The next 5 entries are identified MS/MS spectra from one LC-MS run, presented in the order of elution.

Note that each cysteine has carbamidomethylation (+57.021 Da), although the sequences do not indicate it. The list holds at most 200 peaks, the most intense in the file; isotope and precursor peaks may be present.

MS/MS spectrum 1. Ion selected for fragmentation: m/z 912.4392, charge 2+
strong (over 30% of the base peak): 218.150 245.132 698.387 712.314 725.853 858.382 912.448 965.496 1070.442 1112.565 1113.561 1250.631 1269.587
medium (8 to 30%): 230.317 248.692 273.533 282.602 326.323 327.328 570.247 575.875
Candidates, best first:
- IMEEAHFTEIQEFAK via the M+1 peak (prob. 90%)
Molecular formula: C82H123N19O26S
Monoisotopic mass: 1821.8607 Da
Share of listed intensity explained: 39%
Backbone bonds with an ion: 4 of 14
Assigned peaks: y2 218.150, b2 245.132, b7 858.382, y8 965.496, y9 1112.565, y9+i 1113.561

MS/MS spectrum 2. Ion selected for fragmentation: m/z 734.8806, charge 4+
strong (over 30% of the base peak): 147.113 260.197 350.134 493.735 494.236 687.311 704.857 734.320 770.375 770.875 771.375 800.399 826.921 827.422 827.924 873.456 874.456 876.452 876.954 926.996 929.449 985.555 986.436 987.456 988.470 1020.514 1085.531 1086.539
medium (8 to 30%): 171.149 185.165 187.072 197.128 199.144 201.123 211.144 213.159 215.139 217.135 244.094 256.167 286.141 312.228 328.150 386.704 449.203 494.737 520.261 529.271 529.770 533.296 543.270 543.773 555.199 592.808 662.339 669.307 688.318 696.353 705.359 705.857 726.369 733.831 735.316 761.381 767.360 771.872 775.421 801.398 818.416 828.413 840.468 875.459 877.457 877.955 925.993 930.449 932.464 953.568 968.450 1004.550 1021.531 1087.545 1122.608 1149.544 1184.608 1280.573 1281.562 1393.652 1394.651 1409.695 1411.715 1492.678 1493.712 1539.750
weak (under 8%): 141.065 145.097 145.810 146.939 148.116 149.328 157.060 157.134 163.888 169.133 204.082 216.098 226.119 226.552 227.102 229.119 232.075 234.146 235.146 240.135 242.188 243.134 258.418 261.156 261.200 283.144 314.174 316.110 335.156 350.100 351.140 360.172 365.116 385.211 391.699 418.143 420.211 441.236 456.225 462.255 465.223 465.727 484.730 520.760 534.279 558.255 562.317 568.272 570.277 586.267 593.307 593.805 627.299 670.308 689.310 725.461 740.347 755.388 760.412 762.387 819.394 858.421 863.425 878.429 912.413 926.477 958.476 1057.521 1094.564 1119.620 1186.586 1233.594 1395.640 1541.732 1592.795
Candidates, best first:
- CAKPETIEGVVVIMNGDHPLIEASDIK via the M+1 peak (prob. 99%)
Molecular formula: C127H211N33O42S2
Monoisotopic mass: 2934.4831 Da
Share of listed intensity explained: 61%
Backbone bonds with an ion: 21 of 26
Source protein: Bifunctional protein GlmU (glmU, Q6MHV9)
Organism: Bdellovibrio bacteriovorus
Assigned peaks: y1 147.113, y1+i 148.116, internal VV-CO 171.149, internal VI-CO 185.165, internal EG 187.072, internal TI-H2O 197.128, internal VV 199.144, a2 204.082, internal PL 211.144, internal VI 213.159, internal TI 215.139, internal PE 227.102, b4²⁺ 229.119, b2 232.075, y2-H2O 242.188, internal IE 243.134, internal GVV 256.167, y2 260.197, y2+i 261.200, internal EGV 286.141, internal VVI 312.228, internal IEA 314.174, internal PET 328.150, b6-H2O²⁺ 335.156, b3 360.172, internal EGVV 385.211, b7-H2O²⁺ 391.699, internal MNGD 418.143, internal PETI 441.236, b8-H2O²⁺ 456.225, y4 462.255, b8²⁺ 465.223, b8²⁺+i 465.727, b9-H2O²⁺ 484.730, b9²⁺ 493.735, b9²⁺+i 494.236, b9²⁺+2i 494.737, y5 533.296, b10²⁺ 543.270, b10²⁺+i 543.773, internal PETIE 570.277, b5 586.267, b11²⁺ 592.808, b11²⁺+i 593.307, b11²⁺+2i 593.805, internal PETIEG 627.299, y6 662.339, b6-H2O 669.307, b6-H2O+i 670.308, b6 687.311, b6+i 688.318, y13-NH3²⁺ 696.353, y13²⁺ 704.857, y13²⁺+i 705.359, y13²⁺+2i 705.857, b14-H2O²⁺ 755.388, y14-H2O²⁺ 761.381, y14²⁺ 770.375, y14²⁺+i 770.875, y14²⁺+2i 771.375, y14²⁺+3i 771.872, y7 775.421, b7 800.399, b7+i 801.398, y15-NH3²⁺ 818.416, y15²⁺ 826.921, y15²⁺+i 827.422, y15²⁺+2i 827.924, y16²⁺ 876.452, y16²⁺+i 876.954, y16²⁺+2i 877.457, y16²⁺+3i 877.955, b8-NH3 912.413, y17²⁺ 925.993, b8 929.449, b8+i 930.449, b9-H2O 968.450, y9 985.555, b10 1085.531, b10+i 1086.539, b10+2i 1087.545, y10 1122.608, b11 1184.608, y14 1539.750

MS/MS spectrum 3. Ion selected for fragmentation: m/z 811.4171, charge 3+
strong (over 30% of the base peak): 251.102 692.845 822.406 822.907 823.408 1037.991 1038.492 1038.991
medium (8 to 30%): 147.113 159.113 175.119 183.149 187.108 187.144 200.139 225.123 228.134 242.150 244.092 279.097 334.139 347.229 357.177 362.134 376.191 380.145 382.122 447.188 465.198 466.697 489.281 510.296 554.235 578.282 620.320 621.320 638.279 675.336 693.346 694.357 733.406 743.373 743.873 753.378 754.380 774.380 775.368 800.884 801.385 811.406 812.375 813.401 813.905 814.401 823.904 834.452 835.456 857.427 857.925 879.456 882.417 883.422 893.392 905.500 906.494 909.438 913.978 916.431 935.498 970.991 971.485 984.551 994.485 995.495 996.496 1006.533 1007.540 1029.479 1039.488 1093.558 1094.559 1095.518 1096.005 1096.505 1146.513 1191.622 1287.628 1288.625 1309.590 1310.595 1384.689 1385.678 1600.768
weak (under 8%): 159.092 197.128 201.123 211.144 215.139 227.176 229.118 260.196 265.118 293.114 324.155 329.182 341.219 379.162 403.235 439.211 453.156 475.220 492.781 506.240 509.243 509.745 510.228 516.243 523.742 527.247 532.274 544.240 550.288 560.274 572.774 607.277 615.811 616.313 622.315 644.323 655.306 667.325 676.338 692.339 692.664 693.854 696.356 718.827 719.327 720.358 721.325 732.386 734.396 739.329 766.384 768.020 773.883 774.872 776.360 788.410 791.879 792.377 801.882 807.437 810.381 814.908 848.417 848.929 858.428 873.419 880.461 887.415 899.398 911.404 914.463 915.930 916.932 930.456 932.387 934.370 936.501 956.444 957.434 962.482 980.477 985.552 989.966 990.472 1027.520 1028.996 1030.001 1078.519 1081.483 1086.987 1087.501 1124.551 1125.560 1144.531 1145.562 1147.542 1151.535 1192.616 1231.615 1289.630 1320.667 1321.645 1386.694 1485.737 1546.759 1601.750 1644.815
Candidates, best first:
- SVYDLPIPPEEGQTATLMISNR via the M+1 peak (prob. 90%)
Molecular formula: C106H171N27O36S
Monoisotopic mass: 2430.2101 Da
Share of listed intensity explained: 31%
Backbone bonds with an ion: 16 of 21
Source protein: Protease HtpX homolog (htpX, Q6MNG9)
Organism: Bdellovibrio bacteriovorus
Assigned peaks: a2 159.113, y1 175.119, b2 187.108, internal PPE 324.155, y3 376.191, b4-H2O 447.188, b4 465.198, y4 489.281, a5 550.288, b5-H2O 560.274, b5 578.282, y5 620.320, y5+i 621.320, internal PPEEGQ 638.279, b6 675.336, b6+i 676.338, y6 733.406, y14²⁺ 773.883, y14²⁺+i 774.380, b7 788.410, y15-H2O²⁺ 813.401, y15-H2O²⁺+i 813.905, y15-H2O²⁺+2i 814.401, y15-H2O²⁺+3i 814.908, y15²⁺ 822.406, y15²⁺+i 822.907, y15²⁺+2i 823.408, y15²⁺+3i 823.904, y7 834.452, y7+i 835.456, y8 905.500, y9 1006.533, y9+i 1007.540, b10-H2O 1093.558, b10-H2O+i 1094.559, y11 1191.622, y11+i 1192.616, y12 1320.667, y14 1546.759

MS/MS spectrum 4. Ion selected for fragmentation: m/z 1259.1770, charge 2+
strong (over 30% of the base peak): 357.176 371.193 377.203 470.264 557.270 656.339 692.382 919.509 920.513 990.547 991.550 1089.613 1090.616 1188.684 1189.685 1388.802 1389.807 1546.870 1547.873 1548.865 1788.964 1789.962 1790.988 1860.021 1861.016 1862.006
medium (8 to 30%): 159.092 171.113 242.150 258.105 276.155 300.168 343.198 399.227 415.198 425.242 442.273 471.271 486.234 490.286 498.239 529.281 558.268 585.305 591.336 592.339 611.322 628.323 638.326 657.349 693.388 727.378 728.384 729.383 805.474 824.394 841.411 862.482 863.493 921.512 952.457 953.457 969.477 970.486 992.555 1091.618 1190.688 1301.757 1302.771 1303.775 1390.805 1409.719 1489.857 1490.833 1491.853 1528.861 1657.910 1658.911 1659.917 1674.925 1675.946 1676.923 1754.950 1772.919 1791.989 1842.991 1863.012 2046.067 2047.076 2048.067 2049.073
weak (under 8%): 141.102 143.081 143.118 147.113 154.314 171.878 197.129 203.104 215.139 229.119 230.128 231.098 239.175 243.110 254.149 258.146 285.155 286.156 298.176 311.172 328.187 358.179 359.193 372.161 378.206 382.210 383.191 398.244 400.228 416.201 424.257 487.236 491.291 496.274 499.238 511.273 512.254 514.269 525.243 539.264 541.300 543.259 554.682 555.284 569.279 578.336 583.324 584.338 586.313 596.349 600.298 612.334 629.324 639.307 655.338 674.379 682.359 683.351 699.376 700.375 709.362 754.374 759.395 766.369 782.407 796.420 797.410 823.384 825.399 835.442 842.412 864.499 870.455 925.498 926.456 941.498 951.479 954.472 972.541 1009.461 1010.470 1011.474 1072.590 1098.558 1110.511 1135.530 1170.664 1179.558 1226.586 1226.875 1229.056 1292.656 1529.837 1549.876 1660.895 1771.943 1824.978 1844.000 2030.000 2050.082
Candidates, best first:
- VAADLWANQGTSLVVAGGITTLTEK via the M+2 peak (prob. 99%)
Molecular formula: C111H183N29O37
Monoisotopic mass: 2514.3330 Da
Share of listed intensity explained: 78%
Backbone bonds with an ion: 23 of 24
Source protein: Molybdopterin oxidoreductase (B9G79_10835, A0A1Z3N9A3)
Organism: Bdellovibrio bacteriovorus
Assigned peaks: internal AA 143.081, a2 143.118, y1 147.113, Imm-W 159.092, b2 171.113, internal IT-H2O 197.129, internal TT 203.104, internal IT 215.139, internal DL 229.119, internal TE 231.098, b3 242.150, internal NQ 243.110, y2-H2O 258.146, y2 276.155, internal VAGG 285.155, b4 357.176, b4+i 358.179, y3-H2O 359.193, internal AADL 371.193, y3 377.203, y3+i 378.206, internal DLW 415.198, internal DLW+i 416.201, b5 470.264, b5+i 471.271, internal ADLW 486.234, internal ADLW+i 487.236, y4 490.286, y4+i 491.291, y5 591.336, y5+i 592.339, b6-H2O 638.326, b6 656.339, b6+i 657.349, y6-H2O 674.379, y6 692.382, y6+i 693.388, b7-H2O 709.362, b7 727.378, b7+i 728.384, b7+2i 729.383, y7 805.474, b8-NH3 824.394, b8-NH3+i 825.399, b8 841.411, b8+i 842.412, y8 862.482, y8+i 863.493, y8+2i 864.499, y9 919.509, y9+i 920.513, y9+2i 921.512, b9-NH3 952.457, b9-NH3+i 953.457, b9 969.477, b9+i 970.486, y10-H2O 972.541, y10 990.547, y10+i 991.550, y10+2i 992.555, y11-NH3 1072.590, y11 1089.613, y11+i 1090.616, y11+2i 1091.618, b11-NH3 1110.511, y12-H2O 1170.664, y12 1188.684, y12+i 1189.685, y12+2i 1190.688, y13 1301.757, y13+i 1302.771, y13+2i 1303.775, y14 1388.802, y14+i 1389.807, y14+2i 1390.805, b14-NH3 1409.719, y15 1489.857, y16-H2O 1528.861, y16-NH3 1529.837, y16 1546.870, y16+i 1547.873, y16+2i 1548.865, y16+3i 1549.876, y17-NH3 1657.910, y17-NH3+i 1658.911, y17-NH3+2i 1659.917, y17 1674.925, y18-NH3 1771.943, y18 1788.964, y18+i 1789.962, y19-NH3 1842.991, y19-NH3+i 1844.000, y19 1860.021, y19+i 1861.016, y19+2i 1862.006, y19+3i 1863.012, y20 2046.067, y20+i 2047.076, y20+2i 2048.067, y20+3i 2049.073

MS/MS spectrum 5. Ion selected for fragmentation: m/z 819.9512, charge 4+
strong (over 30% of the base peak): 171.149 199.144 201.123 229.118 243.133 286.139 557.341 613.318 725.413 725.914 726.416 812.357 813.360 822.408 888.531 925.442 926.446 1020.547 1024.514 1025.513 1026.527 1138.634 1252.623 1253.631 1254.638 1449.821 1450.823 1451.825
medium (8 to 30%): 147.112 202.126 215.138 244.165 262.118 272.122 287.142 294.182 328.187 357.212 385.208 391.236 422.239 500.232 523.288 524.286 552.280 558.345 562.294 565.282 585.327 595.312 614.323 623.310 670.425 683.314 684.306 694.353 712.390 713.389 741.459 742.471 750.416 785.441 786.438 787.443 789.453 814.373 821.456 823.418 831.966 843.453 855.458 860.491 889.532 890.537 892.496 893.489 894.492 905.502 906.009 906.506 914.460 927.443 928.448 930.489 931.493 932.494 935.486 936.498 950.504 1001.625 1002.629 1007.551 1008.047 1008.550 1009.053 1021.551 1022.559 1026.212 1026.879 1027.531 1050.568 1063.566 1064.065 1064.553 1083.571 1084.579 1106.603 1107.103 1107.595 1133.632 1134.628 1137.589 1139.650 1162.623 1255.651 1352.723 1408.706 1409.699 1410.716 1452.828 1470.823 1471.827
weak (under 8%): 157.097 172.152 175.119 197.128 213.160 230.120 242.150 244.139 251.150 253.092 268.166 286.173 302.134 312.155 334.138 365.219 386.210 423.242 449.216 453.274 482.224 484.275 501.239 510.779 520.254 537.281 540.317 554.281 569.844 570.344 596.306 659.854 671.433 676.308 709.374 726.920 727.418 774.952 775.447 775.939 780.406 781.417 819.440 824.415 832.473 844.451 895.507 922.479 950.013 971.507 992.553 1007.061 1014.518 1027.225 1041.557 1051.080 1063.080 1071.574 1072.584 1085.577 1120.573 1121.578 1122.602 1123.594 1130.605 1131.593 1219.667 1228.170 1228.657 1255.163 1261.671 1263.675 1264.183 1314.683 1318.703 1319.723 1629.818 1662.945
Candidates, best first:
- VVSVDLHAAQIQGFFNVPVDHLFAIPTLAR via the M+2 peak (prob. 99%)
Molecular formula: C153H236N40O40
Monoisotopic mass: 3273.7663 Da
Share of listed intensity explained: 35%
Backbone bonds with an ion: 19 of 29
Source protein: Ribose-phosphate pyrophosphokinase (prs, A0A1Z3N6K3)
Organism: Bdellovibrio bacteriovorus
Assigned peaks: a2 171.149, a2+i 172.152, y1 175.119, b2 199.144, b3-H2O 268.166, b3 286.173, internal SVD 302.134, internal PVD 312.155, internal VDL 328.187, internal PVDH 449.216, b10²⁺ 510.779, y5-NH3 540.317, y5 557.341, y5+i 558.345, internal PVDHL 562.294, y10²⁺ 569.844, y10²⁺+i 570.344, b13²⁺ 659.854, y6 670.425, y6+i 671.433, y13²⁺ 725.413, y13²⁺+i 725.914, y13²⁺+2i 726.416, y13²⁺+3i 726.920, y7 741.459, b7 750.416, y14²⁺ 774.952, y14²⁺+i 775.447, y15²⁺ 831.966, y15²⁺+i 832.473, y8 888.531, y8+i 889.532, y8+2i 890.537, b9 892.496, y16²⁺ 905.502, y16²⁺+i 906.009, y16²⁺+2i 906.506, a10 992.553, y9 1001.625, y9+i 1002.629, y18²⁺ 1007.551, y18²⁺+i 1008.047, y18²⁺+2i 1008.550, y18²⁺+3i 1009.053, b10 1020.547, b10+i 1021.551, b10+2i 1022.559, y28³⁺ 1026.212, y19²⁺ 1071.574, b11 1133.632, b11+i 1134.628, b21²⁺ 1137.589, b13 1318.703, y13 1449.821, y13+i 1450.823, y13+2i 1451.825, y13+3i 1452.828, y15 1662.945

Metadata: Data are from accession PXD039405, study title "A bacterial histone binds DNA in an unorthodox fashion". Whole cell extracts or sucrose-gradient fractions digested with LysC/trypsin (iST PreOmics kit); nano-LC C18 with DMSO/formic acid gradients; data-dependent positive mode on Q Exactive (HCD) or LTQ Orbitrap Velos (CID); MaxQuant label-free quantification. Sample details: organism: Bdellovibrio bacteriovorus; material: cells; extract: whole cell extract; method: Q Exactive, HCD, 120 min gradient. The peptides result from digestion with trypsin. Ions fragmented via HCD.